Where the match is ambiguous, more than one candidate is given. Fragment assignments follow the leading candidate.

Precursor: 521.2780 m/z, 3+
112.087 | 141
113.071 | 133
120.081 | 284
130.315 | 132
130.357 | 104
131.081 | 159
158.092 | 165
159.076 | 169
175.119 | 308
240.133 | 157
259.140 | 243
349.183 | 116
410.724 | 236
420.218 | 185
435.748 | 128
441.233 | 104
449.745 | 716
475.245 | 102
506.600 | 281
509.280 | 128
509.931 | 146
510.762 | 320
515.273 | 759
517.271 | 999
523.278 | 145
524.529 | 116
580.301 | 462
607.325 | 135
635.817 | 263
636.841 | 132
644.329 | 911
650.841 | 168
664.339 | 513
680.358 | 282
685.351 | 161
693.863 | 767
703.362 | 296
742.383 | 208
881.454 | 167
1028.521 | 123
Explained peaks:
- y_1 +R, 175.119
- y_3 +SS, 349.183
- y_4 +A, 420.218
- y_5 +P, 517.271
- y_5^2, 259.140
- y_6 +F, 664.339
- y_7^2 +R, 410.724
- y_8^2 +E, 475.245
- y_9^2 +A, 510.762
- b_2 +GT, 159.076
- b_7, 742.383
- b_8^2 +R, 449.745
- b_9^2 +F, 523.278
- b_11^2 +PA, 607.325
- b_12^2 +S, 650.841
- y_1-17, 158.092
- y_10-17^2, 580.301
- y_11-17^2, 644.329
- y_12-17^2, 693.863
- b_3-18, 240.133
- b_8-17, 881.454
- b_8-17^2, 441.233
- b_9-17, 1028.521
- b_13-18^2, 685.351
- a_2, 131.081
- precursor-18^3, 515.273
- imm. R-17, 112.087
- imm. F, 120.081
Putative peptide: GTVQRAERFPASSR
ID confidence: secure
PTMs: none | Molecular formula: C65H108N24O21 | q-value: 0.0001 | Protein match: LIM domain-binding protein 3 (LDB3, O75112) | Position in protein: 534-547 | Species: Homo sapiens | Order not shown by the fragments: G1-T2, V3-R5

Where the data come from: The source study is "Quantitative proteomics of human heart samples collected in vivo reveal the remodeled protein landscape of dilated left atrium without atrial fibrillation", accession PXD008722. The sample was taken from Homo sapiens. The protein sample was treated with trypsin for digestion. How were the spectra acquired? On Q Exactive, using HCD.